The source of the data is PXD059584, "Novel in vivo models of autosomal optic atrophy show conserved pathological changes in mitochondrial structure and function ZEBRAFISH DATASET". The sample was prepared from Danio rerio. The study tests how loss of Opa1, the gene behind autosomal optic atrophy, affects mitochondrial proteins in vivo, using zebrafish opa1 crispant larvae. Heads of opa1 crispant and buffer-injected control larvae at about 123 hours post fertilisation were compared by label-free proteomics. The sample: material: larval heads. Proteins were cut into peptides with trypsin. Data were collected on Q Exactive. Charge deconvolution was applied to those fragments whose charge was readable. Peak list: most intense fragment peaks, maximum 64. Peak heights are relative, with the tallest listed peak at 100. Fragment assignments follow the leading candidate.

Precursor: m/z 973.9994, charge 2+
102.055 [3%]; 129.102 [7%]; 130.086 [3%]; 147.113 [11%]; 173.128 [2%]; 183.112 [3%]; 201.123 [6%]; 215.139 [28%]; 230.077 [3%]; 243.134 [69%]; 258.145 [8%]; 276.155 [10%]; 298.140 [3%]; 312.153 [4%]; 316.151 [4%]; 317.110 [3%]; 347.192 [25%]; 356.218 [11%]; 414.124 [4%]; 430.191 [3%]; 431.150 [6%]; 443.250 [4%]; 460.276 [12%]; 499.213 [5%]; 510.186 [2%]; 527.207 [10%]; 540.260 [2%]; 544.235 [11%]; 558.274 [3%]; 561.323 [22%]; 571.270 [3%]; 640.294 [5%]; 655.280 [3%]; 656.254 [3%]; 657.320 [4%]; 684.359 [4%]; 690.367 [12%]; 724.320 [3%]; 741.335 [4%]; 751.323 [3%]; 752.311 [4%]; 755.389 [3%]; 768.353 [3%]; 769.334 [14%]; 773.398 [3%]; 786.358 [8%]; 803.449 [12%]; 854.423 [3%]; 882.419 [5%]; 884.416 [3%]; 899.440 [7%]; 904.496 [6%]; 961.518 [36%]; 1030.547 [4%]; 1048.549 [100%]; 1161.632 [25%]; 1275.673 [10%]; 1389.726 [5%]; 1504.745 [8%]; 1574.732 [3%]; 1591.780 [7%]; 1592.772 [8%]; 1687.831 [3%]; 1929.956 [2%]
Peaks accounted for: y1+ +K (147.113), y2+ +E (276.155), y3+ +A (347.192), y4+ +L (460.276), y5+ +T (561.323), y6+ +E (690.367), y7+ +L (803.449), y8+ +T (904.496), y9+ +G (961.518), y10+ +S (1048.549), y11+ +I (1161.632), y12+ +N (1275.673), y13+ +N (1389.726), y14+ +D (1504.745), y15+ +S (1591.780), b2+ +LE (243.134), b3+ +L (356.218), b4+ +S (443.250), b5+ +D (558.274), b7+ +NN (786.358), b8+ +I (899.440), y1-H2O+ (129.102), y1-NH3+ (130.086), y2-H2O+ (258.145), y10-H2O+ (1030.547), y16-NH3+ (1687.831), b5-H2O+ (540.260), b7-H2O+ (768.353), b7-NH3+ (769.334), b8-NH3+ (882.419), a2+ (215.139), internal LS-CO (173.128), internal LS-H2O (183.112), internal LS (201.123), internal DN (230.077), internal LSD-H2O (298.140), internal LSD (316.151), internal SDN (317.110), internal LSDN (430.191), internal SDNN (431.150), imm. E (102.055), y15+ isotope (1592.772)
Proposed peptide: LELSDNNISGTLETLAEK 99%
Elemental formula: C82H139N21O33 | Monoisotopic mass: 1945.9844 Da | Intensity explained: 85% | Cleavages seen: 16 of 17 | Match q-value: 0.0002 | Source protein: Acidic leucine-rich nuclear phosphoprotein 32 family member E (anp32e, Q6NUW5) | Protein positions: 69-86 | Organism: Danio rerio